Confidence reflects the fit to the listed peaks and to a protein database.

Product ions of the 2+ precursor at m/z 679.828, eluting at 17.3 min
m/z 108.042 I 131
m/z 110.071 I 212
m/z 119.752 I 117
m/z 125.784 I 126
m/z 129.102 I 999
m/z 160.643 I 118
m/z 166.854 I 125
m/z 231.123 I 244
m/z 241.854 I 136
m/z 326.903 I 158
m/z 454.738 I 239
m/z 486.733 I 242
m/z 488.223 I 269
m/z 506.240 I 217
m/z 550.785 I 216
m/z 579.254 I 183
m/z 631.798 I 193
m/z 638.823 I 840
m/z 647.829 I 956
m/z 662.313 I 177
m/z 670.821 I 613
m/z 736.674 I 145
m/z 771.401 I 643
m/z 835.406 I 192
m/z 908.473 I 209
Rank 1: EEKHQKQM[Oxidation]ER (confident, 99%)
Molecular formula: C54H91N19O20S
Monoisotopic mass: 1357.6408 Da
Protein: Moesin (MSN, P26038)
Residues: 311-320
Organism: Homo sapiens
Annotation:
579.254  y4
835.406  y6
486.733  y7 2+
550.785  y8 2+
908.473  b7
454.738  b7 2+
506.240  b4-H2O
647.829  prec-CH4SO 2+
670.821  prec-H2O 2+
110.071  immonium H

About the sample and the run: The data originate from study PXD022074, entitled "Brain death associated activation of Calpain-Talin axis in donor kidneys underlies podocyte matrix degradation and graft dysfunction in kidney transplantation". Source organism: Homo sapiens. Experimental condition: run type: fraction series; material: kidney cortex biopsy, pooled; fraction: gel slice 10. The sample was digested using trypsin. For these measurements the instrument was Q Exactive HF.